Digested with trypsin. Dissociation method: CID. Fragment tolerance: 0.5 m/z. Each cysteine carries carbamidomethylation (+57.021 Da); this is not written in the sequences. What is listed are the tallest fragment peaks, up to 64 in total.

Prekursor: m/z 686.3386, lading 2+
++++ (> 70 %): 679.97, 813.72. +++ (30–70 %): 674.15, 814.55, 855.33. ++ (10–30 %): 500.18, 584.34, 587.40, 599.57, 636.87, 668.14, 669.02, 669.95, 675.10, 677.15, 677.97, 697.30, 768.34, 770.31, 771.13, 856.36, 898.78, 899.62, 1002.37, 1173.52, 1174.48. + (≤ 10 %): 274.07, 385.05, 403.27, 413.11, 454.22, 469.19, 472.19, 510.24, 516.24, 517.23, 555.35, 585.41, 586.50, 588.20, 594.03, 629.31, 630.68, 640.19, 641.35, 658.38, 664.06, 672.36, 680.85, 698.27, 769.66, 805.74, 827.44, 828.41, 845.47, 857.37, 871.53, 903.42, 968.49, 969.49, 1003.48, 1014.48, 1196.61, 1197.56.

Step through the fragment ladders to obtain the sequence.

Given a precursor m/z of 686.3386 and a charge of 2+, the neutral mass equals 1370.663 Da.

y series, read from the C-terminus, beginning at water plus a proton (19.018):
y? 469.19: +450.17 = a gap of unknown composition
y? 584.34: +115.15 = D
y? 697.30: +112.96 = L/I
y? 768.34: +71.04 = A
y? 855.33: +86.99 = S
y? 1002.37: +147.04 = F
y? 1173.52: +171.15 = possibly G + N (order not shown)
MH+ exceeds the last y ion by 198.15, corresponding to possibly P + T, or V + V (order not shown)

b series, reading in from the N-terminus, initial value a proton (1.007):
b? 517.23: +516.22 = a gap of unknown composition
b? 903.42: +386.19 = a gap of unknown composition
b? 1197.56: +294.14 = possibly F + F, or F + M(+15.99), or M + Y, or M(+15.99) + M(+15.99) (order not shown)
Difference between MH+ less water and the last b ion: 156.10 = R

These steps get as far as [198.15 Da][171.15 Da]FSALD[294.14 Da]R, leaving the gaps open. L = Leu or Ile.

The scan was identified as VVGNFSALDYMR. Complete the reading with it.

Gap 198.15 -> VV (198.137)
Gap 171.15 -> GN (171.064)
Gap 294.14 -> YM (294.104)
Peptide mass: 1370.665 Da (calculated).

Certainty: very strong
Explained peaks:
ion	m/z
y3	469.19
y4	584.34
y5	697.30
y6	768.34
y7	855.33
y8	1002.37
y10	1173.52
y10^2	587.40
y11^2	636.87
b5	517.23
b9	903.42
b11	1197.56
b5-NH3	500.18
b7-NH3	658.38
b8-H2O	770.31
precursor-H2O^2	677.15
y4 M+1	585.41
y5 M+1	698.27
y7 M+1	856.36
y8 M+1	1003.48
y10 M+1	1174.48